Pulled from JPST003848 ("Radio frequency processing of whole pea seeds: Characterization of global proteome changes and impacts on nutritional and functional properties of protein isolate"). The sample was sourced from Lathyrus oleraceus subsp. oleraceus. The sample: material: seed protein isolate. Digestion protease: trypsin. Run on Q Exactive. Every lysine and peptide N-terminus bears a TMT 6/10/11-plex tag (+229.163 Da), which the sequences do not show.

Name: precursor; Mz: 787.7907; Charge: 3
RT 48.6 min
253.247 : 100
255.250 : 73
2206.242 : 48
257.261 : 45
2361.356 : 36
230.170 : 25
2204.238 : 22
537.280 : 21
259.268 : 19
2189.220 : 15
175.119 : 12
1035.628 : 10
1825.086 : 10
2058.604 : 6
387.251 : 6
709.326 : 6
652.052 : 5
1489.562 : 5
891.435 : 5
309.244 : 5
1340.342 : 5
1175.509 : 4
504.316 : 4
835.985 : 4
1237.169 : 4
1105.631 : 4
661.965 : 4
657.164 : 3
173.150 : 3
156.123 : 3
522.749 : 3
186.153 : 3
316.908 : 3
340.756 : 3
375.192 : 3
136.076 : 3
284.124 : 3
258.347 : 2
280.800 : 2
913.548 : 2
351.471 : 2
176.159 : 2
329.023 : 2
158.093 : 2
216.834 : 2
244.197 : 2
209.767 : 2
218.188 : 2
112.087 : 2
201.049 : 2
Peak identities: 175.119 is y(1), 537.280 is y(4), 709.326 is y(6), 387.251 is b(3)^2, 1035.628 is b(5), 1825.086 is b(10), 158.093 is y(1)-NH3, 2361.356 is precursor, 112.087 is imm. R-NH3, 136.076 is imm. Y, 230.170 is whole tag
Top hit: GKEVYLFKGDQYAR - 0.90
Calculated monoisotopic mass: 2360.3461 Da | Error: +1.8 ppm | Matched intensity: 24% | Bonds covered: 5 of 13 | Precursor neutral mass: 2360.350 Da | Order not shown by the fragments: G1-E3, V4-Y5, L6-K8, G9-D10, Q11-A13